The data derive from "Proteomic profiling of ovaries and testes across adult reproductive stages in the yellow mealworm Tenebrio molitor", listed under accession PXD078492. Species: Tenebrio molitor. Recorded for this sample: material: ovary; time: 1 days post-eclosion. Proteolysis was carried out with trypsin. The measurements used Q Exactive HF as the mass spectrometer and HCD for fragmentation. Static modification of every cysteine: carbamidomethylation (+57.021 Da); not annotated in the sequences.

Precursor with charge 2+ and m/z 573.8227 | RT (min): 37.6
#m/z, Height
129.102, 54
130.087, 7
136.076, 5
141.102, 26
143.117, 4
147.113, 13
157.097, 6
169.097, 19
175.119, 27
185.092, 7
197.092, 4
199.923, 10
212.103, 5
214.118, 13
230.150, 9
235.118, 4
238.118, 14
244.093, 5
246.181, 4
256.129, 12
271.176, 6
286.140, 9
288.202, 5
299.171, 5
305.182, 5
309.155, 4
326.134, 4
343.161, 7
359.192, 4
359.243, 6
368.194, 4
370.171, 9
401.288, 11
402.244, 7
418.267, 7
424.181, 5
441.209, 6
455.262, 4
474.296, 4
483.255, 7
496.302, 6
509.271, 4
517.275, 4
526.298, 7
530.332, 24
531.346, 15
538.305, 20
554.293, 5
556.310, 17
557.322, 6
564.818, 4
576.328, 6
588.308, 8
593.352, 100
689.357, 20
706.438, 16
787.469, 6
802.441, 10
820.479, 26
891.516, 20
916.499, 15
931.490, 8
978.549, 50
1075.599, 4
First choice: APSANLPHALR
Probability: 0.99
Mods: none
Chemical formula: C50H83N17O14
Theoretical neutral mass: 1145.6305 Da
Intensity explained: 56%
Bond coverage: 10 of 10
Protein match: SUN domain-containing protein (GEV33_013238, A0A8J6H8V3)
Protein positions: 47-57
Taxon: Tenebrio molitor
Residues the ladder does not order: none
Explained peaks: y5+ 593.352; y9+ 978.549; y1+ 175.119; y7+ 820.479; a2+ 141.102; y8+ 891.516; y10++ 538.305; b2+ 169.097; y6+ 706.438; b3-H2O+ 238.118; b3+ 256.129; internal-PSAN 370.171; internal-PSANL 483.255; internal-PS 185.092; a6+ 526.298; y2-NH3+ 271.176; y4+ 496.302; internal-PS-CO 157.097; y5-NH3+ 576.328; b5+ 441.209; y3+ 359.243; y2+ 288.202; internal-ANL 299.171; b5-NH3+ 424.181; b6+ 554.293; precursor-H2O++ 564.818; y10+ 1075.599; internal-PH 235.118; b4-H2O+ 309.155